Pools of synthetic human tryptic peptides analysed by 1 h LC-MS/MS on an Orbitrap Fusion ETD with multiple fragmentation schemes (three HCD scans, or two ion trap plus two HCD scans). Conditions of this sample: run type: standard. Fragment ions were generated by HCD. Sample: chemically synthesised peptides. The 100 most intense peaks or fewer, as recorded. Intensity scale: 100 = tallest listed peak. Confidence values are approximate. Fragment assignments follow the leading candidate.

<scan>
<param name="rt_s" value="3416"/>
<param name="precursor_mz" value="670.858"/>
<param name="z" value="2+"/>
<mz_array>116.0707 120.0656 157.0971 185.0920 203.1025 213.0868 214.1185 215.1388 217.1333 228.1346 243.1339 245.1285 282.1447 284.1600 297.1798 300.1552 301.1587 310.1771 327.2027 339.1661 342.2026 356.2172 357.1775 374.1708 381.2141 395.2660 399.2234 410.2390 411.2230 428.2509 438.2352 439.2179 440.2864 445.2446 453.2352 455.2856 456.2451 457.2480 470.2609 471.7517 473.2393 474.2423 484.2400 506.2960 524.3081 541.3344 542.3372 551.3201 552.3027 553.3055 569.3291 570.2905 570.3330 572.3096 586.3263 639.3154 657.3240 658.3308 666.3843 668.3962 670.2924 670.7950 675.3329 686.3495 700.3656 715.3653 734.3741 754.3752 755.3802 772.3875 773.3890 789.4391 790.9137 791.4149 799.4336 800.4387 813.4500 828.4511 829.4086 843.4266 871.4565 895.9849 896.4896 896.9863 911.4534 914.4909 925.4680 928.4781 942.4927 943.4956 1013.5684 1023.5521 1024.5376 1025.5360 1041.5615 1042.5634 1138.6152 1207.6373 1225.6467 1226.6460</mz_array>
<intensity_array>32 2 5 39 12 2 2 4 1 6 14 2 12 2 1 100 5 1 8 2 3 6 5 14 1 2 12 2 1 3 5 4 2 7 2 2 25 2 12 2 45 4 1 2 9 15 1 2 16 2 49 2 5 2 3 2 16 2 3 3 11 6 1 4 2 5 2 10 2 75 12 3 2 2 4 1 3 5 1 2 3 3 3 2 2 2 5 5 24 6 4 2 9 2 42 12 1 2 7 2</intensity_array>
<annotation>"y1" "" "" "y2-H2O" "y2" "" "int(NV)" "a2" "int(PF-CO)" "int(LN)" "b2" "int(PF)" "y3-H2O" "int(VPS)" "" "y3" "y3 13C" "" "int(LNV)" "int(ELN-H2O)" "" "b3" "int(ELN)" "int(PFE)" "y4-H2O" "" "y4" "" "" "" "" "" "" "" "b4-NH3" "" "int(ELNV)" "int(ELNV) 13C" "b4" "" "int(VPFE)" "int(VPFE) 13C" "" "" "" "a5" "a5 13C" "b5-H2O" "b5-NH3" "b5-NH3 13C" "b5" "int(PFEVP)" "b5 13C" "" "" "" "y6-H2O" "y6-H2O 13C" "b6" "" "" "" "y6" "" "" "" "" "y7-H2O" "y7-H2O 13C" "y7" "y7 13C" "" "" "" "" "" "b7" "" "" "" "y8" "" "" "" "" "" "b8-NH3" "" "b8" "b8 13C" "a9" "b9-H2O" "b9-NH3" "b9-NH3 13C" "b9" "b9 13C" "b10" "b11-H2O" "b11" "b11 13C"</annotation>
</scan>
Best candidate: LELNVPFEVPSP
Match probability: 99%
Mods: none; Bonds covered: 10 of 11; Observed mass: 1339.701 Da; Residues whose order the peaks leave open: L1-E2